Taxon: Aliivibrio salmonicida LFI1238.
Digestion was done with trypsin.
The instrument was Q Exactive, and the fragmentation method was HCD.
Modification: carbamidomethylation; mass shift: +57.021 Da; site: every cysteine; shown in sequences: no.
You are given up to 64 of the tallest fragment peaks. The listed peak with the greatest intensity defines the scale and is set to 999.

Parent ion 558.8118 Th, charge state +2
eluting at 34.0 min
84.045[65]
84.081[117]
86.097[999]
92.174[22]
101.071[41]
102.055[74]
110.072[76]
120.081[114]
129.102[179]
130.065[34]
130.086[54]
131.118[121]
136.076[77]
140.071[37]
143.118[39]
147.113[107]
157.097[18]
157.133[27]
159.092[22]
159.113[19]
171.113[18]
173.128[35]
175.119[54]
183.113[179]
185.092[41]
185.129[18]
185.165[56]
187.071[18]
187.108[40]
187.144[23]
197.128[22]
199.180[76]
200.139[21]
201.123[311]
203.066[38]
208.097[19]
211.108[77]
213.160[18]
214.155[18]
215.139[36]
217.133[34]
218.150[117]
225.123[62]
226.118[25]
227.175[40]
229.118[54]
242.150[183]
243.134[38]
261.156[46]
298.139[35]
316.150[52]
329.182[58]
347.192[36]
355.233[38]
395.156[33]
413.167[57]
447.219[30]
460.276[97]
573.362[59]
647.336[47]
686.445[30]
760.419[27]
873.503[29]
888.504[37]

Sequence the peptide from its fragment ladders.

The precursor m/z of 558.8118 at charge 2+ translates to a neutral mass of 1115.609 Da.

y series, C-terminal residue first, counted from water plus a proton (19.018):
y1 147.113: +128.095 = K
y2 218.150: +71.037 = A
y3 347.192: +129.042 = E
y4 460.276: +113.084 = L/I
y5 573.362: +113.086 = L/I
y6 686.445: +113.083 = L/I
y8 888.504: +202.059 = a gap consistent with A + M, or D + S
End of the y ladder to MH+: 228.11 = a gap consistent with D + L/I, or E + V, or M + P

In the b series, reading runs from the N-terminus and begins at a proton (1.007):
b2 229.118: +228.111 = a gap consistent with D + L/I, or E + V, or M + P
b3 316.150: +87.032 = S

The complement of y 686.445 lies 115.03 from b 316.150: D

These steps get as far as [228.111 Da]SDLLLEAK, leaving the gaps open. L = Leu or Ile.

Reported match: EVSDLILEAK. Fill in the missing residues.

228.111: EV, 228.111 by calculation
Whole peptide: calculated 1115.607 Da, measured 1115.609.

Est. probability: 0.99
Assigned peaks: 147.113 y1, 218.150 y2, 347.192 y3, 460.276 y4, 573.362 y5, 686.445 y6, 888.504 y8, 229.118 b2, 316.150 b3, 129.102 y1-H2O, 130.086 y1-NH3, 200.139 y2-H2O, 329.182 y3-H2O, 211.108 b2-H2O, 298.139 b3-H2O, 413.167 b4-H2O, 102.055 a1, 201.123 a2, 159.113 internal VS-CO, 187.108 internal VS, 199.180 internal LI-CO, 203.066 internal SD, 215.139 internal LE-CO, 225.123 internal LE-H2O, 227.175 internal LI, 243.134 internal LE, 84.045 imm(E-H2O), 84.081 imm(K-NH3), 86.097 imm(L/I)
Probably mixed in: LQLISLGENK (2+, m/z 557.83): 242.150 b2, 261.156 y2, 355.233 b3, 447.219 y4, 647.336 y6, 760.419 y7, 873.503 y8